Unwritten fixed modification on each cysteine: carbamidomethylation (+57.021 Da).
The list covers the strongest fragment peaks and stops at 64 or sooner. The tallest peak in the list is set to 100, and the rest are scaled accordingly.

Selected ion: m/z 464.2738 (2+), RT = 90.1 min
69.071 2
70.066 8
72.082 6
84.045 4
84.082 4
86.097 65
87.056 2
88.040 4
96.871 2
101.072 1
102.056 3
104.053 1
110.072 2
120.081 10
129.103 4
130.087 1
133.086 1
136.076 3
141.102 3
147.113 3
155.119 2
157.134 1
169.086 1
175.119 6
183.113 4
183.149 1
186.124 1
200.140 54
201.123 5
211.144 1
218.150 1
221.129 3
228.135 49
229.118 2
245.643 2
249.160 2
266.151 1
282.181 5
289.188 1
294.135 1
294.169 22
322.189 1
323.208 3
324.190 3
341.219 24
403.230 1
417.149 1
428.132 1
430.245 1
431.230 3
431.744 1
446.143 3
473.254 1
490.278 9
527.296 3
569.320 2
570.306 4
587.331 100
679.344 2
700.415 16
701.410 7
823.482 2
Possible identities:
1. NLIPPAFR, 98%
Elemental formula: C44H70N12O10 | Precursor error: -0.8 ppm | Matched intensity: 79% | Bond coverage: 5 of 7 | From protein: 5'-3' exoribonuclease 1 (XRN1, P22147) | Position in protein: 602-609 | Organism: Saccharomyces cerevisiae | Precursor neutral mass: 926.533 Da | Residues the ladder does not order: N1-L2, P5-A6
Matched peaks: y5 (587.331), imm L/I (86.097), a2 (200.140), b2 (228.135), b3 (341.219), y5++ (294.169), y6 (700.415), imm F (120.081), y4 (490.278), imm P (70.066), y1 (175.119), y5-NH3 (570.306), b3-H2O (323.208), b3-NH3 (324.190), a1 (87.056), y4++ (245.643), int(IP-CO) (183.149), y2 (322.189), int(IP) (211.144), int(PPA) (266.151), y4-NH3 (473.254)

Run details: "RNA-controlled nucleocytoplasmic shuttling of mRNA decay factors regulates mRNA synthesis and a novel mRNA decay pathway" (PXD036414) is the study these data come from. The biological source of the sample is Saccharomyces cerevisiae. FLAG-tagged Xrn1 interactome affinity purified from yeast, separated by SDS-PAGE, in-gel trypsin digestion, LC-MS/MS on Q Exactive. Conditions of this sample: treatment: anti-FLAG pull-down (bait Xrn1-FLAG); extract: SDS-PAGE in-gel tryptic digest. Digested with trypsin. Acquired on Q Exactive with HCD.